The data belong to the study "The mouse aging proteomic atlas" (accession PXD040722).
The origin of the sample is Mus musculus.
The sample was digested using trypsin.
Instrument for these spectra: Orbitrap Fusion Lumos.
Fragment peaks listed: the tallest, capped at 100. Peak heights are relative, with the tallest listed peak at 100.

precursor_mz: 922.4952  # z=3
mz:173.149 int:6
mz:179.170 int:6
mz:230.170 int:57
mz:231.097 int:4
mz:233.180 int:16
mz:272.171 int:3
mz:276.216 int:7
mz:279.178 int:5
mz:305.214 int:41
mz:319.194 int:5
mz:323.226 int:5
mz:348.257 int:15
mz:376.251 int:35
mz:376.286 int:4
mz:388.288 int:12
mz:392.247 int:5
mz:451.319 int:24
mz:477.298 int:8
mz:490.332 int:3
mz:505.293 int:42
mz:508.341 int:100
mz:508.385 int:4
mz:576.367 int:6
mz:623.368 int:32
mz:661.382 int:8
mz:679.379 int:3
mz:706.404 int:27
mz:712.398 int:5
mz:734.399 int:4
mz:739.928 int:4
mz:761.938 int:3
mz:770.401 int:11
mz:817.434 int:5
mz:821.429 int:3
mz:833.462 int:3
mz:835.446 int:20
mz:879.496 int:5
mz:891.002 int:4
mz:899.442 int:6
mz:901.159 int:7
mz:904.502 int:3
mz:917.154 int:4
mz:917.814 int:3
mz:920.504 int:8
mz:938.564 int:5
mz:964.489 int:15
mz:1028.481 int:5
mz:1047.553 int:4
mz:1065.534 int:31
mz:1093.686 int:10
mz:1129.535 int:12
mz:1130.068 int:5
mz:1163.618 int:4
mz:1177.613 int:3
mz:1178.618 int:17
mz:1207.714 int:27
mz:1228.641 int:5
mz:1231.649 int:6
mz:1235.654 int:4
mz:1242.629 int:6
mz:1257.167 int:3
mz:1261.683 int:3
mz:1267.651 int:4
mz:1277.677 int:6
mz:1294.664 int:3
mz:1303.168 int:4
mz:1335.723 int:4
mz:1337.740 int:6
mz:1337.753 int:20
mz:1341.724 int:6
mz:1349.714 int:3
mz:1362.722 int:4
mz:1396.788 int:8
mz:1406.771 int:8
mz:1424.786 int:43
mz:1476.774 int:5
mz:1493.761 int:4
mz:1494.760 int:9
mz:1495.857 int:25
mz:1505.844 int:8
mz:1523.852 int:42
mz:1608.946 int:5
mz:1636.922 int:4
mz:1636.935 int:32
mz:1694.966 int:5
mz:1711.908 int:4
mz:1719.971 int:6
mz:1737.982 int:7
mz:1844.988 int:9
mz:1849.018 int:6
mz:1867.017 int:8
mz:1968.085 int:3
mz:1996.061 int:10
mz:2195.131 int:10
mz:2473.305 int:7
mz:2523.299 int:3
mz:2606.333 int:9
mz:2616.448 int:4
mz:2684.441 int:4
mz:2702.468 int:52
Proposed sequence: [TMTpro]-AEVGK[TMTpro]DESVITEEM[Oxidation]N[Deamidated]GK[TMTpro]
Conf.: very strong
Molecular formula: C99[13C]21H200N22[15N]6O42S
Theoretical neutral mass: 2764.4622 Da
Precursor error: +0.6 ppm
Backbone bonds with an ion: 14 of 16
From protein: Band 4.1-like protein 2 (Epb41l2, O70318)
Position in protein: 679-695
Species: Mus musculus
Measured neutral mass: 2764.464 Da
Order taken from the database: V3-G4, D6-E7
Peak annotations:
TE internal 231.10
whole tag 305.21
a1 348.26
b1 376.25
y1 451.32
a2 477.30
y2-H2O 490.33
b2 505.29
y2 508.34
a3 576.37
y3 623.37
b4 661.38
y4-CH4SO 706.40
GK[TMTpro]DE internal 734.40
y4 770.40
y5-CH4SO 835.45
y5 899.44
precursor-CH4SO+++ 901.16
y6-CH4SO 964.49
y6 1028.48
y7-CH4SO 1065.53
b5 1093.69
y7 1129.54
y8-CH4SO 1178.62
y8 1242.63
b7 1337.75
a8 1396.79
b8-H2O 1406.77
b8 1424.79
y11-CH4SO 1493.76
a9 1495.86
b9-H2O 1505.84
b9 1523.85
a10 1608.95
b10 1636.94
b11-H2O 1719.97
b11 1737.98
b12-H2O 1849.02
b12 1867.02
a13 1968.09
b13 1996.06